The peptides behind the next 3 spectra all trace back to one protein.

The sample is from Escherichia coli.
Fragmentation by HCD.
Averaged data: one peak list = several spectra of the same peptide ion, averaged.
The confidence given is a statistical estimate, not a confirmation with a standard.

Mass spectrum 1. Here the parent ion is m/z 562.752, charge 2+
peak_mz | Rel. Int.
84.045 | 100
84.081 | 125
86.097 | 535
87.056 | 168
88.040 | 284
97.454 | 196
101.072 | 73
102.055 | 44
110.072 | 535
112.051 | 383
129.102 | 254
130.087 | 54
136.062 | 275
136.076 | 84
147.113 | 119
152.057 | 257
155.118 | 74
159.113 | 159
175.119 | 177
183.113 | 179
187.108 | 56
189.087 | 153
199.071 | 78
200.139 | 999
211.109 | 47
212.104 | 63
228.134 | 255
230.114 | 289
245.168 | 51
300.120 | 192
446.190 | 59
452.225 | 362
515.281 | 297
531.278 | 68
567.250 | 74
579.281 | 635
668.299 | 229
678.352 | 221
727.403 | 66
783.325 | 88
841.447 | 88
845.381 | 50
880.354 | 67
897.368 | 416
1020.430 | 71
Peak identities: y1 (175.119), y3 (452.225), y4 (567.250), y5 (668.299), y6 (783.325), y7 (897.368), b2 (228.134), b2-NH3 (211.109), a1 (87.056), a2 (200.139), immonium L/I (86.097), immonium D (88.040), immonium Y (136.076)
ID: NLNDTN(+0.98)YNR (probable, 95%)

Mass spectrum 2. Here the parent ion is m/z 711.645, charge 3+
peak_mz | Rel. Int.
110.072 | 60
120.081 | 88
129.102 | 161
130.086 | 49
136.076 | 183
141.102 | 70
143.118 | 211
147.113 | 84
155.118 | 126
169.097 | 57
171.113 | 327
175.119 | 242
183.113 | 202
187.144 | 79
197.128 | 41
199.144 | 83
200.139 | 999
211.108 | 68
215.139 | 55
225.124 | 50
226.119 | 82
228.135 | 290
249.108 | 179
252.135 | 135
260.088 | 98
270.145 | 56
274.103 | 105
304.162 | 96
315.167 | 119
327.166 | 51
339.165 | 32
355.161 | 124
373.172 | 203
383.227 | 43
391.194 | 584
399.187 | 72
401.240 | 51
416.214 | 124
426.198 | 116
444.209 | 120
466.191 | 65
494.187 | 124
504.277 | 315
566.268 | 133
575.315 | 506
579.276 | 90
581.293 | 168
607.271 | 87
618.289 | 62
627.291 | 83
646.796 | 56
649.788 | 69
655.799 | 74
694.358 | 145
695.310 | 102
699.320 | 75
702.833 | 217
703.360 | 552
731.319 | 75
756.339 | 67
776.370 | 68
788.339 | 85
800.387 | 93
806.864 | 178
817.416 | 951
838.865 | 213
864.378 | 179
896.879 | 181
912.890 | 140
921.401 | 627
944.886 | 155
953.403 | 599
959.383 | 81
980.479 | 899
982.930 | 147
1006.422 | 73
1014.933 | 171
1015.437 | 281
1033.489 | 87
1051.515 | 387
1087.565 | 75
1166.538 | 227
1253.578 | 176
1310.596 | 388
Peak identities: y1 (175.119), y4 (566.268), y5 (695.310), y9++ (649.788), y10++ (731.319), y11++ (788.339), y12++ (838.865), y14++ (953.403), b2 (228.135), y10-CH4SO++ (699.320), y11-CH4SO++ (756.339), y12-CH4SO++ (806.864), y14-CH4SO++ (921.401), y14-NH3++ (944.886), b2-NH3 (211.108), a2 (200.139), int(LNDT) (444.209), int(DTNY) (494.187), immonium Y (136.076)
ID: NLNDTNYNRM(+15.99)WEYNNR (secure, 99%)

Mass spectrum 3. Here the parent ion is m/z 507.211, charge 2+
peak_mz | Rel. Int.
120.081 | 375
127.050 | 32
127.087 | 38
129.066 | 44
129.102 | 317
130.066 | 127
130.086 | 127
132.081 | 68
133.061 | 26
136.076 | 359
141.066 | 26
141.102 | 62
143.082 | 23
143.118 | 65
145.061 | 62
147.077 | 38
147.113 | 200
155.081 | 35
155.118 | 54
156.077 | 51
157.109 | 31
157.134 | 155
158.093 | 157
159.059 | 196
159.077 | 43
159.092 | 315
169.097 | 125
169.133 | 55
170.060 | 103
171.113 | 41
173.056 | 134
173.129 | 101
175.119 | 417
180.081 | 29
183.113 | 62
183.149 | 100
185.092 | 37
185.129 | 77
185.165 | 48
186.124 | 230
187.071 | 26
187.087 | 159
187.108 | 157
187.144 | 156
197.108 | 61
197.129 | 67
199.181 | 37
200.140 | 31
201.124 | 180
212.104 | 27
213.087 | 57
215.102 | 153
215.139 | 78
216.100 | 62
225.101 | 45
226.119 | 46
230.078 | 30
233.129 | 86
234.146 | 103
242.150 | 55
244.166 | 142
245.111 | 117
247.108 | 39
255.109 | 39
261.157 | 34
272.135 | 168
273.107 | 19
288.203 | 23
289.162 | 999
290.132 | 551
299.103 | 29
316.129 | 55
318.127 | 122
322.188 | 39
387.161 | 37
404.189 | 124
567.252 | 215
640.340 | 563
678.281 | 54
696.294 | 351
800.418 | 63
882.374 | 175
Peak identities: y1 (175.119), y2 (289.162), y3 (404.189), y4 (567.252), y5 (696.294), y6 (882.374), b2 (318.127), y1-H2O (157.109), y1-NH3 (158.093), y2-NH3 (272.135), y3-NH3 (387.161), y5-H2O (678.281), a2 (290.132), immonium Y (136.076), immonium W (159.092)
ID: MWEYN(+0.98)NR (probable, 95%)

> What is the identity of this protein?
Putative acyl-CoA thioester hydrolase YbhC (ybhC, P46130).

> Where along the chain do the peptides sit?
NLNDTNYNR (400-408), NLNDTNYNRMWEYNNR (400-415), MWEYNNR (409-415).

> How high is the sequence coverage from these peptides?
16 of 427 amino acid residues (4%).